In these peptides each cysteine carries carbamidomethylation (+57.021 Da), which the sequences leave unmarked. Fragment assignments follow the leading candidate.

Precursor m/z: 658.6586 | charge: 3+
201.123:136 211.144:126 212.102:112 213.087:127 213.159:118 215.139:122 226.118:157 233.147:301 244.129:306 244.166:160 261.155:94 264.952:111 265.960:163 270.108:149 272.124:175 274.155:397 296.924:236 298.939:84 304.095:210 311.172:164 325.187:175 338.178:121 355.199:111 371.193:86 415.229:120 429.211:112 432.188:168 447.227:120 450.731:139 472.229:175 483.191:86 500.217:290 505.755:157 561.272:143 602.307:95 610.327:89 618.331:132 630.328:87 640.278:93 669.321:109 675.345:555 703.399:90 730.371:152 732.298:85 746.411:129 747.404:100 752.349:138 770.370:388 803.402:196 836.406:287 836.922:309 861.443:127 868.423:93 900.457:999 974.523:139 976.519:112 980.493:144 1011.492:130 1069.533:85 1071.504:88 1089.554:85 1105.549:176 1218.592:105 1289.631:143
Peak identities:
- 244.166: y(2)
- 415.229: y(4)
- 675.345: y(6)
- 338.178: y(6)(2+)
- 803.402: y(8)
- 900.457: y(9)
- 450.731: y(9)(2+)
- 304.095: b(2)
- 500.217: b(4)
- 561.272: y(5)-NH3
- 1011.492: y(10)-NH3
- 483.191: b(4)-NH3
- 732.298: b(6)-H2O
- 226.118: int. PGA
- 311.172: int. NPV
- 325.187: int. PVQ
- 432.188: int. PYGN
- 447.227: int. PVYS
What it could be:
  (+42.01)-M(+15.99)NPVYSPVQPGAPYGNPK, highly likely
Modifications: acetylation on the N-terminus and oxidation on M1; Formula: C89H132N22O27S; Calculated monoisotopic mass: 1972.9353 Da; Mass error: +9.4 ppm; Share of listed intensity explained: 37%; Bond coverage: 7 of 17; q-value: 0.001; Precursor neutral mass: 1972.954 Da; Order taken from the database: M1-N2, P3-V4, Y5-Q9, G11-A12, P13-Y14, G15-N16, P17-K18

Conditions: Taxon: Homo sapiens. Sample conditions: strain: HEK293T; material: cells; genotype: wild type. Proteolysis: trypsin. Instrument: Q Exactive; fragmentation: HCD.